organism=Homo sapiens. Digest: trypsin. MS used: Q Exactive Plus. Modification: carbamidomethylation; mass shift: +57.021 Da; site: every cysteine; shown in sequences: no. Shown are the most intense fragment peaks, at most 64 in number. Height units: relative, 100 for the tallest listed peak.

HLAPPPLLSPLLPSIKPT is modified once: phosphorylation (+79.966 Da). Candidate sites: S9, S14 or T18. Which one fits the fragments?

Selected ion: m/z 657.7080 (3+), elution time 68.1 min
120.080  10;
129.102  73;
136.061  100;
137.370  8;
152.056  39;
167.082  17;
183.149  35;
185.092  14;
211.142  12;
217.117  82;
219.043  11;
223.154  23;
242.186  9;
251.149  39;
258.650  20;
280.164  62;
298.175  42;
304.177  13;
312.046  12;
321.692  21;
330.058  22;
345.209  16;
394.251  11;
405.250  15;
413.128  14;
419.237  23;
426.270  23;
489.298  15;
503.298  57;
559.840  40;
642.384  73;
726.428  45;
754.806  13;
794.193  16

Looking at y(6)++ at 321.692 and y(6)+ at 642.384, the match is with S9, not with S14. The observation of y(2)+ at 217.117, y(6)++ at 321.692 and y(6)+ at 642.384 is consistent with S9 and inconsistent with T18. Answer: S9 (HLAPPPLLS[Phospho]PLLPSIKPT).

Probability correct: 99%
Peak annotations:
- 217.117: y(2)+
- 345.209: y(3)+
- 642.384: y(6)+
- 321.692: y(6)++
- 251.149: b(2)+
- 419.237: b(4)+
- 258.650: b(5)++
- 726.428: b(7)+
- 426.270: y(8)-NH3++
- 304.177: b(3)-H2O+
- 298.175: b(6)-H2O++
- 503.298: b(10)-H3PO4++
- 559.840: b(11)-H3PO4++
- 223.154: a(2)+
- 167.082: internal PS-H2O
- 183.149: internal PL-CO
- 185.092: internal PS
- 211.142: internal PL
- 242.186: internal IK
- 405.250: internal PPPL